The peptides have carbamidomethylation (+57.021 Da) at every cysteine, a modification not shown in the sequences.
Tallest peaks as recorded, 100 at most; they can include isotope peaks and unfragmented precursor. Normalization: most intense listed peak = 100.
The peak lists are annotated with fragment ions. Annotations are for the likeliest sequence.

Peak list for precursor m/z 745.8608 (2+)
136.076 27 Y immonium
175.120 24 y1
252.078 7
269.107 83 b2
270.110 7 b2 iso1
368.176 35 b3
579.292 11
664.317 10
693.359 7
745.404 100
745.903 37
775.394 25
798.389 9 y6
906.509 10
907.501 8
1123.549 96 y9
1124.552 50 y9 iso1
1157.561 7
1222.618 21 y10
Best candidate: MHVPLDYETVMR (0.85)
Elemental formula: C65H103N17O19S2
Monoisotopic mass: 1489.7058 Da
Error: +0.9 ppm
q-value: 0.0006
Source protein: Metallo-beta-lactamase domain-containing protein (BruAb1_1003, Q57DD1)
Species: Brucella abortus
Measured neutral mass: 1489.707 Da
Specificity: one end was not made by the enzyme

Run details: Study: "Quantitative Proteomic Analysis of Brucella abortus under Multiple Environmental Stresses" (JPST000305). Taxonomy: Brucella abortus. The sample: strain: 104-M; material: cells. Digestion: trypsin. Recorded on Q Exactive.